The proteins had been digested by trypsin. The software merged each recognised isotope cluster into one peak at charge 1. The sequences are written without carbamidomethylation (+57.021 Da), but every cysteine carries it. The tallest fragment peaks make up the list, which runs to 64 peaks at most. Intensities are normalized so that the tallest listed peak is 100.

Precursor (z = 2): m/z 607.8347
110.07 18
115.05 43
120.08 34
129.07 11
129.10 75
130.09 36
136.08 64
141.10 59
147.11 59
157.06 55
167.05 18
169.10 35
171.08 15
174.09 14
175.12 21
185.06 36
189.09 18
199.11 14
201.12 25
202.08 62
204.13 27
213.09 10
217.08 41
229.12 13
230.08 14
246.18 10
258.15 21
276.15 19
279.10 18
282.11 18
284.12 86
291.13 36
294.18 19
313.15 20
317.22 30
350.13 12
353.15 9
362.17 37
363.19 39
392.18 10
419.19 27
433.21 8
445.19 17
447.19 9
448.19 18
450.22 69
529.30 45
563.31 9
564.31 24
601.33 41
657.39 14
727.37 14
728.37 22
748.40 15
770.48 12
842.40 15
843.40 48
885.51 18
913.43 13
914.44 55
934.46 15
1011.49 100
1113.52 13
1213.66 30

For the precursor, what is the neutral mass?
Result 1213.655 Da; calc: (m/z − 1.00728) × 2.

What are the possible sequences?
1. TDIDIKPDIGK 99%

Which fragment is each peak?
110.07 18 none
115.05 43 none
120.08 34 none
129.07 11 none
129.10 75 y1-H2O
130.09 36 y1-NH3
136.08 64 none
141.10 59 none
147.11 59 y1
157.06 55 none
167.05 18 none
169.10 35 none
171.08 15 none
174.09 14 none
175.12 21 none
185.06 36 none
189.09 18 a2
199.11 14 none
201.12 25 none
202.08 62 none
204.13 27 y2
213.09 10 none
217.08 41 b2
229.12 13 none
230.08 14 none
246.18 10 none
258.15 21 none
276.15 19 none
279.10 18 none
282.11 18 none
284.12 86 none
291.13 36 none
294.18 19 none
313.15 20 none
317.22 30 y3
350.13 12 none
353.15 9 none
362.17 37 none
363.19 39 none
392.18 10 none
419.19 27 none
433.21 8 none
445.19 17 b4
447.19 9 none
448.19 18 none
450.22 69 none
529.30 45 y5
563.31 9 none
564.31 24 none
601.33 41 none
657.39 14 y6
727.37 14 none
728.37 22 none
748.40 15 none
770.48 12 y7
842.40 15 none
843.40 48 none
885.51 18 y8
913.43 13 none
914.44 55 none
934.46 15 none
1011.49 100 none
1113.52 13 none
1213.66 30 none

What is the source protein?
Uncharacterized protein LOC118280965 isoform X1 (LOC118280965, A0A9R0E107, Spodoptera frugiperda), residues 1155 to 1165; it is shared, with other genes numbering 1.